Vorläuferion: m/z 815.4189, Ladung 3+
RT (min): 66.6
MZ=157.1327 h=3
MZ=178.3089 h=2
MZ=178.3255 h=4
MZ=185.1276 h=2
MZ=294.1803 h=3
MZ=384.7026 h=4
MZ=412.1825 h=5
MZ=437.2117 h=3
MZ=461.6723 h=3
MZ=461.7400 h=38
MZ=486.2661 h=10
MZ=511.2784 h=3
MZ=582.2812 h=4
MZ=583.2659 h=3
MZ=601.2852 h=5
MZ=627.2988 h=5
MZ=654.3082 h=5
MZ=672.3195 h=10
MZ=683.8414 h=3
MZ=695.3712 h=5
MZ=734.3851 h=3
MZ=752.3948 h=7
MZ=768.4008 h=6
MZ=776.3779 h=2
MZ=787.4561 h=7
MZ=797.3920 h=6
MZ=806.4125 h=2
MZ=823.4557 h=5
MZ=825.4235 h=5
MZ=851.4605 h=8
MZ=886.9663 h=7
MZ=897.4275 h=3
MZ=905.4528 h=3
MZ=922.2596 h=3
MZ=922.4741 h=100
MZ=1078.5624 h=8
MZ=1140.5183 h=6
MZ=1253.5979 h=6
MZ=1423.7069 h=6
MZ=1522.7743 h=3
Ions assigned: 157.1327: a2, 185.1276: b2, 384.7026: y8++, 412.1825: internal-PGAAN[Deamidated], 437.2117: internal-PGPAN, 461.7400: y10++, 486.2661: y5, 511.2784: y11++, 583.2659: b6-H2O, 601.2852: b6, 654.3082: b7-H2O, 672.3195: b7, 768.4008: y8, 825.4235: y9, 886.9663: y20++, 897.4275: b10, 905.4528: y10-NH3, 922.4741: y10, 1078.5624: y12, 1140.5183: b13, 1253.5979: b14, 1423.7069: b16, 1522.7743: b17
Best match: ALEESAAPGAAN[Deamidated]GLLGVPGPANPQGGK
ID confidence: probable, 85%
Other possibilities: none of these (unlikely, 15%)
Mods: deamidation on N12 | Molecular formula: C105H170N30O37 | Calculated monoisotopic mass: 2443.2343 Da | Mass error: +0.2 ppm | Matched intensity: 78% | Cleavages seen: 12 of 26 | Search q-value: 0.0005 | Neutral mass: 2443.235 Da

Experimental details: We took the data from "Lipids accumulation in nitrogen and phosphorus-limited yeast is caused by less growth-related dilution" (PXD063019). Species in the dataset: Yarrowia lipolytica and Rhodotorula toruloides. Sample details: strain: IFO0880; material: cells; method: label-free data-dependent acquisition, Orbitrap Fusion Lumos. Digestion of the proteins employed trypsin. MS/MS fragmentation: HCD.